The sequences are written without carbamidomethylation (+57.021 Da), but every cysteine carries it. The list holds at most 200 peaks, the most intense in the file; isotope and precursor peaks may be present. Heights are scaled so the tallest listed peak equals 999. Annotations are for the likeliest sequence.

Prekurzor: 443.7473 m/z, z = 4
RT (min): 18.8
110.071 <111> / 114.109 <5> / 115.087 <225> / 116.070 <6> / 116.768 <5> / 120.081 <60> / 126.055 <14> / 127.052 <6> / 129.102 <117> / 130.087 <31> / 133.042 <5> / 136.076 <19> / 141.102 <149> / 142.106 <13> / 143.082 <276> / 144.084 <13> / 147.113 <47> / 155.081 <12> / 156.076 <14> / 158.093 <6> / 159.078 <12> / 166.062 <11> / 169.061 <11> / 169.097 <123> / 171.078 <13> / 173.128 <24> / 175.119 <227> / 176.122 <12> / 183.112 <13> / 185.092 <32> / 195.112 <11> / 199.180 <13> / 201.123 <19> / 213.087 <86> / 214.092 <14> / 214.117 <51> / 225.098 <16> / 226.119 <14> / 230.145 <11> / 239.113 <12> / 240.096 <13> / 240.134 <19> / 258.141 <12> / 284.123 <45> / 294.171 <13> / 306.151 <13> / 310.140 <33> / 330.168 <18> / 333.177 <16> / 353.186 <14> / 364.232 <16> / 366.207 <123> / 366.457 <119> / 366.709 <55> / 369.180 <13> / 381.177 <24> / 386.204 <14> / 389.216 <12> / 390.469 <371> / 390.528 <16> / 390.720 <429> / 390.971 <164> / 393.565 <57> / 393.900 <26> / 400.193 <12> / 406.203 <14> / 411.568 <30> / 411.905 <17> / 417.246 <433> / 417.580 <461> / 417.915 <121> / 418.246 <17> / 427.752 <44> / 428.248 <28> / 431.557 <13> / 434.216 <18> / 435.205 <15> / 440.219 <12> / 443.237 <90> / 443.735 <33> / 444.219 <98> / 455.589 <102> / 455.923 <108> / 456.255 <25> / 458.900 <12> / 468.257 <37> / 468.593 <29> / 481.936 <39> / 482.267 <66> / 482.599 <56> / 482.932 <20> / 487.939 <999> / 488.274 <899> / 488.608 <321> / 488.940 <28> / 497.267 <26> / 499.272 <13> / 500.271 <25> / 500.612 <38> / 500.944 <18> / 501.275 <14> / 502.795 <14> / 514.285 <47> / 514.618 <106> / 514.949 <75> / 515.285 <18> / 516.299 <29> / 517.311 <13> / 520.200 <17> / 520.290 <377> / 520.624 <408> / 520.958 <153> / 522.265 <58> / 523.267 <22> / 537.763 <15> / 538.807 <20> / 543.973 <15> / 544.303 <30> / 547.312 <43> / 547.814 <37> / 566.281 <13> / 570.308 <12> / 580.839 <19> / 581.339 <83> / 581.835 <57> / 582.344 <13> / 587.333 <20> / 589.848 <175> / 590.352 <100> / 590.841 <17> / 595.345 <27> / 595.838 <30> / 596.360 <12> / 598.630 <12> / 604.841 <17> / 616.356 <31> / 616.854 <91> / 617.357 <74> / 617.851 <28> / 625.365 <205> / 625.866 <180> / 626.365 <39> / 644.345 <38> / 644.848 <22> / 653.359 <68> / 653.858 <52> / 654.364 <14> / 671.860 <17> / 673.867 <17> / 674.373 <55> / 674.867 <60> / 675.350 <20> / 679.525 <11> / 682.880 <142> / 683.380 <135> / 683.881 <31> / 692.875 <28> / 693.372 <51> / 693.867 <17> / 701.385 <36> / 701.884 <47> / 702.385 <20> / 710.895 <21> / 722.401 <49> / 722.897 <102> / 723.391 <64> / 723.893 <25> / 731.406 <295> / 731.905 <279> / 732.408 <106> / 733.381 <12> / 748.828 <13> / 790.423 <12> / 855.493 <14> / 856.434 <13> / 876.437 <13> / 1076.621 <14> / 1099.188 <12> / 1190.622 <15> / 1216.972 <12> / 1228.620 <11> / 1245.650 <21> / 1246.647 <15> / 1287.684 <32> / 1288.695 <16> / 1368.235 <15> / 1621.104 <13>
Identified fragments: 115.087 = a2 | 130.087 = y3 3+ | 141.102 = int(AP-CO) | 142.106 = int(AP-CO) isotope | 143.082 = b2 | 144.084 = b2 isotope | 158.093 = y1-NH3 | 169.097 = int(AP) | 175.119 = y1 | 176.122 = y1 isotope | 185.092 = int(PD-CO) | 195.112 = int(PP) | 213.087 = int(PD) | 214.092 = int(PD) isotope | 214.117 = b3 | 230.145 = y4 2+ | 240.134 = int(AAP) | 284.123 = int(PDA) | 294.171 = y6 2+ | 310.140 = int(PPD) | 381.177 = int(APPD) | 390.469 = y16 4+ | 390.720 = y16 4+ isotope | 390.971 = y16 4+ 2nd isotope | 393.565 = y12 3+ | 393.900 = y12 3+ isotope | 417.246 = y13 3+ | 417.580 = y13 3+ isotope | 417.915 = y13 3+ 2nd isotope | 418.246 = y13 3+ 3rd isotope | 427.752 = y9 2+ | 455.589 = y14 3+ | 455.923 = y14 3+ isotope | 456.255 = y14 3+ 2nd isotope | 487.939 = y15 3+ | 488.274 = y15 3+ isotope | 488.608 = y15 3+ 2nd isotope | 488.940 = y15 3+ 3rd isotope | 499.272 = y5-NH3 | 516.299 = y5 | 520.290 = y16 3+ | 520.624 = y16 3+ isotope | 520.958 = y16 3+ 2nd isotope | 543.973 = y17 3+ | 570.308 = y6-NH3 | 581.339 = y12-NH3 2+ | 581.835 = y12-NH3 2+ isotope | 587.333 = y6 | 589.848 = y12 2+ | 590.352 = y12 2+ isotope | 616.854 = y13-NH3 2+ | 617.357 = y13-NH3 2+ isotope | 625.365 = y13 2+ | 625.866 = y13 2+ isotope | 626.365 = y13 2+ 2nd isotope | 673.867 = y14-H2O 2+ | 674.373 = y14-NH3 2+ | 682.880 = y14 2+ | 683.380 = y14 2+ isotope | 683.881 = y14 2+ 2nd isotope | 692.875 = b16 2+ | 722.401 = y15-H2O 2+ | 722.897 = y15-NH3 2+ | 731.406 = y15 2+ | 731.905 = y15 2+ isotope | 732.408 = y15 2+ 2nd isotope | 790.423 = b18-H2O 2+
Best match: AAAPPDAPARPAVAGAGRR (99%)
Chemical formula: C75H126N28O22 | Theoretical neutral mass: 1770.9601 Da | Intensity explained: 74% | Precursor neutral mass: 1770.960 Da

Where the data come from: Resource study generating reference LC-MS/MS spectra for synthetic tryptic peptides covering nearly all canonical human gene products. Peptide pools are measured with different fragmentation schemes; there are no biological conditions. Experimental condition: run type: standard. Peptides were fragmented with HCD. No biological sample was used; the peptides were synthesised.